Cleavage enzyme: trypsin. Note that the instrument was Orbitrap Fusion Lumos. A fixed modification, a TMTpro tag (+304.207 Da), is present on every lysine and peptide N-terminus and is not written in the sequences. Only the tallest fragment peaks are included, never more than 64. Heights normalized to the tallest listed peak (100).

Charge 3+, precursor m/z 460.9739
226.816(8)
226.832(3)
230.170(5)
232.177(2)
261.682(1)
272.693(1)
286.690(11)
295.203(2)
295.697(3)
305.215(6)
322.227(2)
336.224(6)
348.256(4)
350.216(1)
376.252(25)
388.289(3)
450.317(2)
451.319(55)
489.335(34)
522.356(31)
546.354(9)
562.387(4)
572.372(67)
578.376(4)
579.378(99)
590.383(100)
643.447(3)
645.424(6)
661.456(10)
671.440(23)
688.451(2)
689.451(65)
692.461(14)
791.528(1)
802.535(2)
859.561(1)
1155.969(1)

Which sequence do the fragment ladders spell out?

Precursor: m/z 460.9739; charge: 3+; neutral mass: 1379.900 Da.

y ions read from the C-terminal end; the starting point is water plus a proton (19.018):
y1 451.319: +432.301 = K(+304.21)
y2 522.356: +71.037 = A
y3 579.378: +57.022 = G
y4 692.461: +113.083 = L/I
y5 791.528: +99.067 = V
Taking the last y ion from MH+ leaves 589.38 = an unresolved gap

Series: b; read from: N-terminus; start: a proton (1.007):
b1 376.252: +375.245 = A with the terminal +304.21
b2 489.335: +113.083 = L/I
b3 590.383: +101.048 = T
b4 689.451: +99.068 = V
b5 802.535: +113.084 = L/I
b6 859.561: +57.026 = G
Delta mass, final b ion to full peptide (MH+ minus water): 503.34 = a gap, perhaps A + K(+304.21)

For the matched peptide, ALTVLGAK, the calculated mass is 1379.900 Da. The masses do not tell L from I, so that choice is not read from the ladders.

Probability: 99%
Ions assigned:
451.32,y1
522.36,y2
261.68,y2²⁺
579.38,y3
692.46,y4
791.53,y5
376.25,b1
489.34,b2
590.38,b3
689.45,b4
802.54,b5
859.56,b6
572.37,b3-H2O
671.44,b4-H2O
348.26,a1
562.39,a3
661.46,a4
305.22,tag ion